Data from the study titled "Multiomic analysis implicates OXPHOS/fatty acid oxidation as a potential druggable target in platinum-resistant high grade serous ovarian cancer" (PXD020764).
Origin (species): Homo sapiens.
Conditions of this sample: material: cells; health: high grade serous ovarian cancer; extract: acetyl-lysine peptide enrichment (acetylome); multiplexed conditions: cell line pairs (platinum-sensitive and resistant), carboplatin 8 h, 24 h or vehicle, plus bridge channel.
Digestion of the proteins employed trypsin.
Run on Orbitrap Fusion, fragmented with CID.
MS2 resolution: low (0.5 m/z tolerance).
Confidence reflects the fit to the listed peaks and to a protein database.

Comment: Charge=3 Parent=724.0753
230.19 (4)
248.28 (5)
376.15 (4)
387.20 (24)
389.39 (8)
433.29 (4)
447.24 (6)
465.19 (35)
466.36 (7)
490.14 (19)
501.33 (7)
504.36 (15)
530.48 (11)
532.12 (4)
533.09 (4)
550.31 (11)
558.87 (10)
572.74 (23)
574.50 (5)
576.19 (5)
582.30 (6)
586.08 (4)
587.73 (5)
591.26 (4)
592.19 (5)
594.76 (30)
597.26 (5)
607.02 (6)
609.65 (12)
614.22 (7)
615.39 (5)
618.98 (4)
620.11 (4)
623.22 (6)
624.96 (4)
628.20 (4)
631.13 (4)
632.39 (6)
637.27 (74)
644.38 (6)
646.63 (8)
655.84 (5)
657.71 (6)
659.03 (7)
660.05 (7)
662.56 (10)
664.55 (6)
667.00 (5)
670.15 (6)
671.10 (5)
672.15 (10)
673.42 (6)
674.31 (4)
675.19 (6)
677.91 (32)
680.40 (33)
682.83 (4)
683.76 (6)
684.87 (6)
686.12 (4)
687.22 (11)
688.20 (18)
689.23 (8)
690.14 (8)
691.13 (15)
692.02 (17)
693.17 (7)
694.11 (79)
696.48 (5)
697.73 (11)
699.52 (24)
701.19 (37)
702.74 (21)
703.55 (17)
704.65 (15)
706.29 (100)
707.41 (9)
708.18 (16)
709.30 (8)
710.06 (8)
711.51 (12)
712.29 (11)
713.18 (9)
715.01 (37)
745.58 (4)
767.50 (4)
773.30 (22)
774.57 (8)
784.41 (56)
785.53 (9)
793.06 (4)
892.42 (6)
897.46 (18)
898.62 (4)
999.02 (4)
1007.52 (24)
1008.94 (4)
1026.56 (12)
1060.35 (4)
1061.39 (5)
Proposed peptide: [TMT6plex]-K[TMT6plex]GEPHHELPPGSTK[Acetyl]R (99%)
Chemical formula: C90[13C]8H158N26[15N]2O27
Share of listed intensity explained: 32%
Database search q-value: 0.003
Protein: Cellular tumor antigen p53 (TP53, P04637)
Residues: 292-306
Observed mass: 2169.204 Da
Residues the ladder does not order: K1-G2, P4-H5, P10-R15
Assignments: b3^2 387.20, b5^2 504.36, b6^2 572.74, y10^2 582.30, b7^2 637.27, b2 644.38, y6 687.22, b8^2 694.11, y12^2 699.52, b3 773.30, y7 784.41, y7 13C 785.53, y8 897.46, y8 13C 898.62, b5 1007.52, y9 1026.56